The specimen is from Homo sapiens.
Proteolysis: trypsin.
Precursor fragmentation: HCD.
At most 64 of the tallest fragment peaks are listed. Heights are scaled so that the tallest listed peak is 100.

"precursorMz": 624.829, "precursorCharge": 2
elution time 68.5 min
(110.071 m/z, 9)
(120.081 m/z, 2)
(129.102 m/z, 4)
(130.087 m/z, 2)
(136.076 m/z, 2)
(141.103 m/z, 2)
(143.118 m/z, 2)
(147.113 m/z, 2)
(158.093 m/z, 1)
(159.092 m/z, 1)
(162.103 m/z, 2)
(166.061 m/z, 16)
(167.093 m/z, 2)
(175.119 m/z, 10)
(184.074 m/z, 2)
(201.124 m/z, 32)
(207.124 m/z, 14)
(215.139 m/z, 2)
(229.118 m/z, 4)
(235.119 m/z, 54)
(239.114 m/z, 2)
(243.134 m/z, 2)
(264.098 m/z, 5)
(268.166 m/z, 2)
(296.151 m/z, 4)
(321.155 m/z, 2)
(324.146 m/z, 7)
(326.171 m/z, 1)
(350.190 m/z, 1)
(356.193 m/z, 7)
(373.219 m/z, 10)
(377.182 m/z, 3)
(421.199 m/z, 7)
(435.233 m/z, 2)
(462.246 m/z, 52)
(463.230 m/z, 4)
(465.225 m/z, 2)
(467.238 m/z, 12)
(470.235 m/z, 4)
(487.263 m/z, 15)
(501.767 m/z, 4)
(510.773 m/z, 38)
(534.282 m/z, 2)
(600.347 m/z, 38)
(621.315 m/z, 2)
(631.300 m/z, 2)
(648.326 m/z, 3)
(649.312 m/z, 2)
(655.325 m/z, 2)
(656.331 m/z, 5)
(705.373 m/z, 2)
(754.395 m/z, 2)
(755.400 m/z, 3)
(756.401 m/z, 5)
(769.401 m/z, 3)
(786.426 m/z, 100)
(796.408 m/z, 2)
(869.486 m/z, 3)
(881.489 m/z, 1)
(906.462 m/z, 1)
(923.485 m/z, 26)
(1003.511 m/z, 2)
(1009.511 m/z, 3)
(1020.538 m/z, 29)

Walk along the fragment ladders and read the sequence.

A neutral mass of 1247.643 Da follows from the precursor at m/z 624.829 with charge 2+.

Here is the y series, read from the C-terminus and starting from water plus a proton (19.018):
y1 175.119: +156.101 = R
y3 373.219: +198.100 = maybe P + T; order not shown
y4 487.263: +114.044 = N
y5 600.347: +113.084 = L/I
y6 786.426: +186.079 = W
y7 923.485: +137.059 = H
y8 1020.538: +97.053 = P
From the end of the y ladder to the whole peptide (MH+): 228.11 = maybe D + L/I, or E + V, or M + P; order not shown

Take a proton (1.007) as the start and read the b series from the N-terminus:
b2 229.118: +228.111 = maybe D + L/I, or E + V, or M + P; order not shown
b3 326.171: +97.053 = P
b4 463.230: +137.059 = H
b5 649.312: +186.082 = W

Sequence with mass gaps: [228.111 Da]PHWLN[198.100 Da]R. Any L could be I.

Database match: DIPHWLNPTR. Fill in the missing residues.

Gap 228.111 -> DI (228.111)
Gap 198.100 -> PT (198.100)
Its calculated mass is 1247.641 Da, and the precursor gives 1247.643.

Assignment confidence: 0.99
Labelled peaks:
y6 786.43
int PH 235.12
y7(2+) 462.25
y5 600.35
y8(2+) 510.77
a2 201.12
y8 1020.54
y7 923.49
y4 487.26
int PH-CO 207.12
y1 175.12
y3 373.22
H immonium 110.07
y3-NH3 356.19
int PHW 421.20
int HW 324.15
b4 463.23
b2 229.12
y4-NH3 470.24
int HW-CO 296.15
y8-H2O(2+) 501.77
y6-NH3 769.40
int PHWLN 648.33
int IPHW 534.28
a5 621.32
y8-NH3 1003.51
a4 435.23
b5-H2O 631.30
b5 649.31
y1-NH3 158.09
W immonium 159.09
y7-NH3 906.46
b3 326.17